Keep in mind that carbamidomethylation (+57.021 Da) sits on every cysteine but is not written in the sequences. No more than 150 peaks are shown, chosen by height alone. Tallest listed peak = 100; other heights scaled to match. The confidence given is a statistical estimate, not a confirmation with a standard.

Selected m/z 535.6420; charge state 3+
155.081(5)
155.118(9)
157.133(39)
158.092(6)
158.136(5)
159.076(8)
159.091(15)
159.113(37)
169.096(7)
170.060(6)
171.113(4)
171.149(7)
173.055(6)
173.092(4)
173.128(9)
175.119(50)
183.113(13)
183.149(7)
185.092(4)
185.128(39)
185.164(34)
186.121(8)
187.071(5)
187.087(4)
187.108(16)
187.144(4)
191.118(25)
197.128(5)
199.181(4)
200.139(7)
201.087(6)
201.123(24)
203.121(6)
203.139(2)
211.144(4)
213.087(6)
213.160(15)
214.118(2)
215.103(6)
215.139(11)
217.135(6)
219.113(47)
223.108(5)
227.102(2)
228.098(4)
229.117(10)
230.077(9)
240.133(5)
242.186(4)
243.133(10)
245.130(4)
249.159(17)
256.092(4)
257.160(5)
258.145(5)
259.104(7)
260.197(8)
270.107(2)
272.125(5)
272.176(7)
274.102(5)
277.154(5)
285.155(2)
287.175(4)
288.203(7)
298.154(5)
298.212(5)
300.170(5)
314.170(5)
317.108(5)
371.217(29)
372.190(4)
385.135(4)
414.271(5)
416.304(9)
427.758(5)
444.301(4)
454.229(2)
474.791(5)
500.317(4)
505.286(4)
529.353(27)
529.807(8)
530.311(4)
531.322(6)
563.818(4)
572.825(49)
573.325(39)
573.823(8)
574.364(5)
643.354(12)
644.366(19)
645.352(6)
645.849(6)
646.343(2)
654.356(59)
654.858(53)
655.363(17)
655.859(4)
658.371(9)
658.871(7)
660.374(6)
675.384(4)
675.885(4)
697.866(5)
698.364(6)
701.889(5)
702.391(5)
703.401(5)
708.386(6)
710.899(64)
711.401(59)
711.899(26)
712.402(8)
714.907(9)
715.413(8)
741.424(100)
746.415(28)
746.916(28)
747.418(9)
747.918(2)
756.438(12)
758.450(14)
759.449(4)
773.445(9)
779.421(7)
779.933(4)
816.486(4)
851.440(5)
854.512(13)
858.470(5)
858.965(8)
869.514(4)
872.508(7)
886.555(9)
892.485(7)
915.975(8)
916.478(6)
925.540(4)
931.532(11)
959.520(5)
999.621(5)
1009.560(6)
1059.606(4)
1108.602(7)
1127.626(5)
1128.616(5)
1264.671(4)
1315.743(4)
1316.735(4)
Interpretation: LALYSGNLLSELRR
Match probability: 99%
Formula: C71H121N21O21
Calculated monoisotopic mass: 1603.9046 Da
Explained intensity: 41%
Bond coverage: 9 of 13
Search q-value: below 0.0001
Species: Ruegeria pomeroyi
Precursor neutral mass: 1603.904 Da
Labelled peaks: a2 157.133 | y1-NH3 158.092 | a2 iso1 158.136 | y1 175.119 | b2 185.128 | internal SGN 259.104 | internal GNL 285.155 | y4++ 287.175 | b3 298.212 | internal SGNL 372.190 | y3 444.301 | y10-H2O++ 563.818 | y10++ 572.825 | y10++ iso1 573.325 | y10++ iso2 573.823 | y5-NH3 643.354 | y11-H2O++ 645.352 | y11-NH3++ 645.849 | y11++ 654.356 | y11++ iso1 654.858 | y11++ iso2 655.363 | y11++ iso3 655.859 | y5 660.374 | y12-H2O++ 701.889 | y12-NH3++ 702.391 | y12++ 710.899 | y12++ iso1 711.401 | y12++ iso2 711.899 | y12++ iso3 712.402 | y13++ 746.415 | y13++ iso1 746.916 | y13++ iso2 747.418 | y13++ iso3 747.918 | y6-NH3 756.438 | y7-NH3 869.514 | y7 886.555 | y10-NH3 1127.626

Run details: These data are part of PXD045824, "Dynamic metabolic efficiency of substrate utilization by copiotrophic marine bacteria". Species listed for the study: Alteromonas macleodii and Ruegeria pomeroyi DSS-3. Sample details: strain: DSS-3; material: cells; medium: glucose + acetate. Proteins were digested with trypsin. Note that the instrument was Orbitrap Fusion.